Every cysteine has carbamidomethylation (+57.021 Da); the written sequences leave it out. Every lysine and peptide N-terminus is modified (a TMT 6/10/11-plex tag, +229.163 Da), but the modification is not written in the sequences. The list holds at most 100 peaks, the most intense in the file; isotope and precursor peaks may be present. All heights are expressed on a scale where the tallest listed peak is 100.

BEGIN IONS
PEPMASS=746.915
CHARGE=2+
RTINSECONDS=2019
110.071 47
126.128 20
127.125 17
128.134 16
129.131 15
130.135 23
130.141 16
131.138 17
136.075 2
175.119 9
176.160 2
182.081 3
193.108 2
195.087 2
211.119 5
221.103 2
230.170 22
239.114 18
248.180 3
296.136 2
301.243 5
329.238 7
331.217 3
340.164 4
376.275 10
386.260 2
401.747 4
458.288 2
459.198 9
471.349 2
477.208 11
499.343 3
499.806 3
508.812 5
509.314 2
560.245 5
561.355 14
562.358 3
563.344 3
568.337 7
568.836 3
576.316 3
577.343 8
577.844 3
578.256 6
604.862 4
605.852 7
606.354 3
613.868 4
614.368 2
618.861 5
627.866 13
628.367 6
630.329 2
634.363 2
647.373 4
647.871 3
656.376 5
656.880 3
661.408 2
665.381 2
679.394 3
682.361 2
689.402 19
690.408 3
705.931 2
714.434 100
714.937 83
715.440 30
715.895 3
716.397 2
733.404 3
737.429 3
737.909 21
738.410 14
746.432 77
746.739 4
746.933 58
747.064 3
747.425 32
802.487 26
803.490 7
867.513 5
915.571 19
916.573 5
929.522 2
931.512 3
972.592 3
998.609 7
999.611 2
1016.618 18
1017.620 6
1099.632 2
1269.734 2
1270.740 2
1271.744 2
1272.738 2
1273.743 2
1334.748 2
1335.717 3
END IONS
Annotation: 182.081 y1, 477.208 y4, 578.256 y5, 331.217 b1, 576.316 b4, 689.402 b5, 802.487 b6, 915.571 b7, 1016.618 b8, 577.343 b9 2+, 627.866 b10 2+, 656.376 b11 2+, 459.198 y4-H2O, 560.245 y5-H2O, 998.609 b8-H2O, 568.337 b9-H2O 2+, 618.861 b10-H2O 2+, 647.373 b11-H2O 2+, 661.408 a5, 737.909 precursor-H2O 2+, 211.119 internal TH-CO, 221.103 internal TH-H2O, 239.114 internal TH, 296.136 internal HTG, 110.071 H immonium, 136.075 Y immonium, 230.170 tag ion, 126.128 tag reporter, 127.125 tag reporter, 128.134 tag reporter, 129.131 tag reporter, 130.135 tag reporter, 130.141 tag reporter, 131.138 tag reporter, 568.836 b9-H2O 2+ isotope, 577.844 b9 2+ isotope, 628.367 b10 2+ isotope, 647.871 b11-H2O 2+ isotope, 656.880 b11 2+ isotope, 690.408 b5 isotope, 738.410 precursor-H2O 2+ isotope, 803.490 b6 isotope, 916.573 b7 isotope, 999.611 b8-H2O isotope, 1017.620 b8 isotope
Ranking:
1) TTSGLIITHTGY [99%]
PTMs: only the fixed ones | Chemical formula: C64[13C]4H110N15[15N]O21 | Theoretical neutral mass: 1491.8136 Da | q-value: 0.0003 | Source protein: ABC transporter ATP-binding protein (DQK91_11760, A0A6P1ZJG6) | Residues: 197-208

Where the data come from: Taxon: Oceanidesulfovibrio marinus. Sample conditions: run type: fraction series; strain: CS1; material: cells. Protein digestion was performed with trypsin. Instrument: Q Exactive Plus (fragmentation by HCD).